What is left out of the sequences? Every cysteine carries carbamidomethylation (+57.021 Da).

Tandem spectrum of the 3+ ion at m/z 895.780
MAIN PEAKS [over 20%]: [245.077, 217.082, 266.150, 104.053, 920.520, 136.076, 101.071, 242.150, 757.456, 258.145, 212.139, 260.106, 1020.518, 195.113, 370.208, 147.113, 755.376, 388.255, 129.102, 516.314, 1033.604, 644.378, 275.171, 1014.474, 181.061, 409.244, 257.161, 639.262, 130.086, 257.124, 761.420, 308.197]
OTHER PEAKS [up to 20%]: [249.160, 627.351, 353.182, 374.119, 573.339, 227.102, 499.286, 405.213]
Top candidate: DEEPPAPPLTSMQMQLYLQQLQK
Assignment confidence: very high, 99%
PTMs: none | Monoisotopic mass: 2684.3190 Da | Matched intensity: 85% | Bond coverage: 11 of 22 | Taxon: Homo sapiens | Residues whose order the peaks leave open: D1-E2, P4-A6, P7-Q15
Fragment annotation: 147.113 y1+ | 275.171 y2+ | 388.255 y3+ | 516.314 y4+ | 644.378 y5+ | 757.456 y6+ | 920.520 y7+ | 1033.604 y8+ | 245.077 b2+ | 374.119 b3+ | 639.262 b6+ | 129.102 y1-H2O+ | 130.086 y1-NH3+ | 257.161 y2-H2O+ | 258.145 y2-NH3+ | 499.286 y4-NH3+ | 627.351 y5-NH3+ | 217.082 a2+ | 195.113 internal PP | 227.102 internal EP | 242.150 internal QL | 257.124 internal QQ | 260.106 internal MQ | 266.150 internal PPA | 308.197 internal PPL | 370.208 internal LQQ | 405.213 internal QLY | 409.244 internal PPLT | 573.339 internal PPAPPL | 101.071 Q immonium | 104.053 M immonium | 136.076 Y immonium

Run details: The sample is from Homo sapiens. Sample details: material: cells; method: Q Exactive LC-MS/MS. The method of fragmentation was HCD.